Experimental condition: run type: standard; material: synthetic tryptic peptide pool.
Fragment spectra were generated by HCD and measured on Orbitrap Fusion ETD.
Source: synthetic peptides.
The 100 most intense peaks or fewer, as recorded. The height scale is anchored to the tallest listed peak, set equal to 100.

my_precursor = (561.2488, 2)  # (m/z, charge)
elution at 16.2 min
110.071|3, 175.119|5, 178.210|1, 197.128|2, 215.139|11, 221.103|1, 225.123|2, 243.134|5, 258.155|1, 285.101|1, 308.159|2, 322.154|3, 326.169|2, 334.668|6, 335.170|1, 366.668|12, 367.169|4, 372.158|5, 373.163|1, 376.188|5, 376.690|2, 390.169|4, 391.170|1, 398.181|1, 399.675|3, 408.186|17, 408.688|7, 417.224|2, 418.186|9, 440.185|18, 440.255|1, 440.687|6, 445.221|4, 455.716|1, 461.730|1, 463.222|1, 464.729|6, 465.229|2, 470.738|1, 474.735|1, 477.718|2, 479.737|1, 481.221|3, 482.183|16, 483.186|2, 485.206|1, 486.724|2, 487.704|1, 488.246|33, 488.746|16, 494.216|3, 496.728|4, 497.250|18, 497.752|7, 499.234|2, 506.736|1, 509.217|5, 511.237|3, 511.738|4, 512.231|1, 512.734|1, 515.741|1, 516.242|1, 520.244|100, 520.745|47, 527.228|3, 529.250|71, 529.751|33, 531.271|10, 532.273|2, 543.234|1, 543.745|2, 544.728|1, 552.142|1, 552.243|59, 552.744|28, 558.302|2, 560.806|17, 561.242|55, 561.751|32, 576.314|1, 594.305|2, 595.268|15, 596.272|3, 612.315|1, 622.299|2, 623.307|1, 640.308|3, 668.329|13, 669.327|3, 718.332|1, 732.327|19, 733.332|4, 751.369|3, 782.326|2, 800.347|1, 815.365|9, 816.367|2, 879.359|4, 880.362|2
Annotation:
175.12	y1 +R
322.15	y2 +M(ox)
482.18	y3 +C(cam)
595.27	y4 +L
732.33	y5 +H
366.67	y5++
879.36	y6 +M(ox)
440.19	y6++
496.73	y7++ +L
243.13	b2 +EL
390.17	b3 +M(ox)
527.23	b4 +H
640.31	b5 +L
800.35	b6 +C(cam)
258.16	y2-CH4SO
418.19	y3-CH4SO
531.27	y4-CH4SO
668.33	y5-CH4SO
334.67	y5-CH4SO++
815.37	y6-CH4SO
408.19	y6-CH4SO++
464.73	y7-CH4SO++
225.12	b2-H2O
326.17	b3-CH4SO
372.16	b3-H2O
509.22	b4-H2O
576.31	b5-CH4SO
622.30	b5-H2O
782.33	b6-H2O
215.14	a2
499.23	a4
612.32	a5
529.25	precursor-CH4SO++
552.24	precursor-H2O++
110.07	H immonium
335.17	y5-CH4SO++ isotope
367.17	y5++ isotope
373.16	b3-H2O isotope
391.17	b3 isotope
408.69	y6-CH4SO++ isotope
440.69	y6++ isotope
465.23	y7-CH4SO++ isotope
483.19	y3 isotope
529.75	precursor-CH4SO++ isotope
532.27	y4-CH4SO isotope
552.74	precursor-H2O++ isotope
596.27	y4 isotope
623.31	b5-H2O isotope
669.33	y5-CH4SO isotope
733.33	y5 isotope
816.37	y6-CH4SO isotope
880.36	y6 isotope
Top candidate: ELM(ox)HLC(cam)M(ox)R
Estimated probability: 99%
Modified residues: oxidation on M3, carbamidomethylation on C6 and oxidation on M7
Elemental formula: C44H76N14O14S3
Backbone bonds with an ion: 7 of 7
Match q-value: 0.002
Order taken from the database: none